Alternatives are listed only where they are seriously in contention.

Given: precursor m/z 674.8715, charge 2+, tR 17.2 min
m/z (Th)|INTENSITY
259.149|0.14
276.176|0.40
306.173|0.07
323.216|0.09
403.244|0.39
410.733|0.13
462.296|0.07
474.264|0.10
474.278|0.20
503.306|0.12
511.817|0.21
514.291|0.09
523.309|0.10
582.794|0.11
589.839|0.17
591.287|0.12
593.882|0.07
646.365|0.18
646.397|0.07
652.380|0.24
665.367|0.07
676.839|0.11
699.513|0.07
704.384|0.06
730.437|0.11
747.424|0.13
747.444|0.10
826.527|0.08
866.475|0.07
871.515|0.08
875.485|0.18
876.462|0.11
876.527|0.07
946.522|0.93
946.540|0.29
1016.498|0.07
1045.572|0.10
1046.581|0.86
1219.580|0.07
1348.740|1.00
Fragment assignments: 646.37 (y6); 747.42 (y7 +T); 875.49 (y9 +GA); 946.52 (y10 +A); 1045.57 (y11 +V); 403.24 (b3 +[Carbamidomethyl]-VFV); 474.26 (b4 +A); 514.29 (y11-H2O²⁺); 276.18 (a2); 1348.74 (precursor)
Hits: {"[Carbamidomethyl]-VFVAGATGQTGKR": 0.35, "something else": 0.65}

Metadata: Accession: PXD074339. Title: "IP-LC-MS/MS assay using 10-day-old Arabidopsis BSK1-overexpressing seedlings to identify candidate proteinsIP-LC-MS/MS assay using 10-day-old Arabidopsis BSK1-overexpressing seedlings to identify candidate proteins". The sample material stems from Arabidopsis thaliana. The sample: material: seedlings; time: 10 days; extract: anti-GFP immunoprecipitation. Proteins were digested with trypsin. Mass spectrometer: timsTOF Pro. Fragmentation method: CID.